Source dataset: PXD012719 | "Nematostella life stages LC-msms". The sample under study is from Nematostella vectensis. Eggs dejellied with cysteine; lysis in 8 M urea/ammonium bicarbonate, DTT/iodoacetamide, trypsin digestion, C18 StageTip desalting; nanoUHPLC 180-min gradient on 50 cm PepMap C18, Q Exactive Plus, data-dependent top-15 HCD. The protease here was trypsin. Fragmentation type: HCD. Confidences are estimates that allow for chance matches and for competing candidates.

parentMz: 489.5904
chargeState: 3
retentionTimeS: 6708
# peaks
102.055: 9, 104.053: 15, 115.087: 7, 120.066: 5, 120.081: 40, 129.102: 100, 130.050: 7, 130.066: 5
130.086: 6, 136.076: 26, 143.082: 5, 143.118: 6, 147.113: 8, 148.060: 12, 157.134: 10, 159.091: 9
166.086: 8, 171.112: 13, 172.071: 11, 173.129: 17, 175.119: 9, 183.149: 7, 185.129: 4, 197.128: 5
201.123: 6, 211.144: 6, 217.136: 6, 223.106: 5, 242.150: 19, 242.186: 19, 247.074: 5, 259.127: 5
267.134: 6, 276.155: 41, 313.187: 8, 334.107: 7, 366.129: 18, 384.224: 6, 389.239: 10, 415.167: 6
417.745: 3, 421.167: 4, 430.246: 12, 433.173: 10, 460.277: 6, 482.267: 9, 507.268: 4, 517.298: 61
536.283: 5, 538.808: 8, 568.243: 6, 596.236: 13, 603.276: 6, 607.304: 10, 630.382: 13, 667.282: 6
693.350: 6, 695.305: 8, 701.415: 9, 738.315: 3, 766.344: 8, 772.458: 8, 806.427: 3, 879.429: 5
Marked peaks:
148.06,y_1+ +E
276.16,y_2+ +K
389.24,y_3+ +L
460.28,y_4+ +A
517.30,y_5+ +G
630.38,y_6+ +I
701.42,y_7+ +A
772.46,y_8+ +A
366.13,b_3+ +YSD
596.24,b_5+ +MV
695.31,b_6+ +V
766.34,b_7+ +A
130.05,y_1-H2O+
259.13,y_2-NH3+
130.07,y_2-NH3++
223.11,a_2+
568.24,a_5+
242.15,internal-VAA
313.19,internal-AAIG
334.11,internal-SDM
433.17,internal-SDMV
102.06,Imm-E
104.05,Imm-M
136.08,Imm-Y
Proposed sequence: YSDMVVAAIGALKE
Estimated probability: 0.99
Precursor error: +0.5 ppm
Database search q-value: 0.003
Residues the ladder does not order: Y1-D3, M4-V5